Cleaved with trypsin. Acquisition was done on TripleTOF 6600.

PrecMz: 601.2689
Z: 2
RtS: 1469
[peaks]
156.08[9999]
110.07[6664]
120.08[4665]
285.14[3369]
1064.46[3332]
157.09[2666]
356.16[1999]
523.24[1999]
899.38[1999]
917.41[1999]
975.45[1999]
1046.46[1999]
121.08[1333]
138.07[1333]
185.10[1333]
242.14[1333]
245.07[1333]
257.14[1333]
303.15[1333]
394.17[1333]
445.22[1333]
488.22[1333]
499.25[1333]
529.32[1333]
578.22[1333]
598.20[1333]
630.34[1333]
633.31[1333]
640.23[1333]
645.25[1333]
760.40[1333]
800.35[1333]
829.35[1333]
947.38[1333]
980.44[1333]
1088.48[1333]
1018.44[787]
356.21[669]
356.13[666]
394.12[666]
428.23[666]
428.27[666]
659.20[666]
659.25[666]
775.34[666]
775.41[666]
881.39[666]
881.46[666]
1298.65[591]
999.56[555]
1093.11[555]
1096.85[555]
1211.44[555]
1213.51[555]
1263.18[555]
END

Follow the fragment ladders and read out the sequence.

For the precursor at m/z 601.2689 in charge state 2+, the neutral mass is 1200.523 Da.

We read the y series from the C-terminus, starting from water plus a proton (19.018):
y1 156.08: +137.06 = H
y2 303.15: +147.07 = F
y4 445.22: +142.07 = a mass that would fit A + A
y? 917.41: +472.19 = an unread stretch
y? 1064.46: +147.05 = F
Taking the last y ion from MH+ leaves 137.07 = H

b series from the N-terminal end, starting value H+ (1.007):
b2 285.14: +284.13 = a gap consistent with F + H
b? 899.38: +614.24 = an unread stretch
b? 1046.46: +147.08 = F
Remaining mass between the last b ion and MH+ - H2O: 137.06 = H

Putting the steps together: HF<gap 472.19><gap 142.07>FH. This is not a full sequence.

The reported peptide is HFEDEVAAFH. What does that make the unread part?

- EDEV: calculated 472.181, observed 472.19
- AA: calculated 142.074, observed 142.07
Calculated mass 1200.520 Da; observed 1200.523 Da.

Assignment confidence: 98%
Annotation: 156.08 y1, 303.15 y2, 445.22 y4, 917.41 y8, 1064.46 y9, 285.14 b2, 899.38 b8, 1046.46 b9, 138.07 y1-18, 640.23 b5-18, 881.39 b8-18, 257.14 a2, 110.07 H immonium, 120.08 F immonium